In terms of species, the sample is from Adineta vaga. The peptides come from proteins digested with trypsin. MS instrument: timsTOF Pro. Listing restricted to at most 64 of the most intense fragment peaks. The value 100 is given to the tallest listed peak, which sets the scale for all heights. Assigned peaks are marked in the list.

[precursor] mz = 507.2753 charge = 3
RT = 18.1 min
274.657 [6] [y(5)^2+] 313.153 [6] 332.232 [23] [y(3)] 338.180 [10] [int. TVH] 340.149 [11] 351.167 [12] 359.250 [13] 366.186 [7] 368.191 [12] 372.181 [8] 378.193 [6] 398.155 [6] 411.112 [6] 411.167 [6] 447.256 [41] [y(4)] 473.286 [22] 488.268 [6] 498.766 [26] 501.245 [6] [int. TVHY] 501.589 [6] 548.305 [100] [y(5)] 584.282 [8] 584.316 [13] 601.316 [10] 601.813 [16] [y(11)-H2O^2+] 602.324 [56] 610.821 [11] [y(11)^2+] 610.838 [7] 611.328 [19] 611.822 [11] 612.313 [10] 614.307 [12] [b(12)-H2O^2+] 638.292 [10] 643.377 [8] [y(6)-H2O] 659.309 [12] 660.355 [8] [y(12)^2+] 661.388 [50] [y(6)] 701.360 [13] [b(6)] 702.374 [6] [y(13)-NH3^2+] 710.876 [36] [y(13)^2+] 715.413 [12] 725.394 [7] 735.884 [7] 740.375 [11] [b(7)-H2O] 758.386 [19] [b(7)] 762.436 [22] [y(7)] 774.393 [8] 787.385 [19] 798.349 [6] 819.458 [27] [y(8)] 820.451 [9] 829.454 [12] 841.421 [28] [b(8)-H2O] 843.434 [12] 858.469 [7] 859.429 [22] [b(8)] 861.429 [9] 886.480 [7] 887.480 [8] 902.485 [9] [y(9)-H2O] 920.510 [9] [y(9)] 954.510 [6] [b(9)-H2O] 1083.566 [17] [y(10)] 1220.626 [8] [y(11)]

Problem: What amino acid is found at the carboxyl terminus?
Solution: The residue is lysine (K).

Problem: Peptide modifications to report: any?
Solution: Yes. Reportable: deamidation on N11.

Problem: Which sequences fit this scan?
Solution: VTVHYTGTLTN(+0.98)GKK - 0.95

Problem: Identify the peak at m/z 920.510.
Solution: Assignment for m/z 920.510: y(9), i.e. the last 9 residues (TGTLTNGKK), charge 1+.

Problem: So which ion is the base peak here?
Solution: The annotation at m/z 548.305 is y(5), which stands for the last 5 residues (TNGKK), charge 1+.

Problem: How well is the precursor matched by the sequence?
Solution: Taking 507.2753 as the calculated m/z, the error equals -0.1 ppm.